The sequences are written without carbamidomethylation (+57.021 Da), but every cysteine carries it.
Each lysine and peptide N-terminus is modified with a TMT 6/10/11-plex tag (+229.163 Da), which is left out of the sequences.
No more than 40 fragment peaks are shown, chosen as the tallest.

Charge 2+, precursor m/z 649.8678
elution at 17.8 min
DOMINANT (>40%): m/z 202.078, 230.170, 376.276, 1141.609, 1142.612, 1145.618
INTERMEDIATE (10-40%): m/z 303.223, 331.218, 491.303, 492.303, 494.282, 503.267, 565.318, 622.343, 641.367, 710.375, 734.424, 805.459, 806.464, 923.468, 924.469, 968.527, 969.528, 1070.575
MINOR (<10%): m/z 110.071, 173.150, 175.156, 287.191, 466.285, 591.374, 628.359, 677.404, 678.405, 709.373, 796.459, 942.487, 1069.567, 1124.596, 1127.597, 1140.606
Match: TYAGSVDK [0.90]
Modified residues: only the fixed ones | Monoisotopic mass: 1297.7284 Da | Matched intensity: 41% | Bonds covered: 7 of 7 | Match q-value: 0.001 | Observed mass: 1297.721 Da | Cleavage: one end was not made by the enzyme
Interpreted peaks: 230.170 is intact tag, 303.223 is a1, 331.218 is b1, 376.276 is y1, 466.285 is a2, 491.303 is y2, 494.282 is b2, 565.318 is b3, 622.343 is b4, 677.404 is y4, 709.373 is b5, 734.424 is y5, 805.459 is y6, 923.468 is b7, 968.527 is y7

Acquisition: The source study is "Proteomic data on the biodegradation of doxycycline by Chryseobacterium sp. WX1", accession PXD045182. Sample source (organism): Chryseobacterium sp. P567. Protein digestion was performed with trypsin. These are HCD spectra acquired on Orbitrap Exploris 480.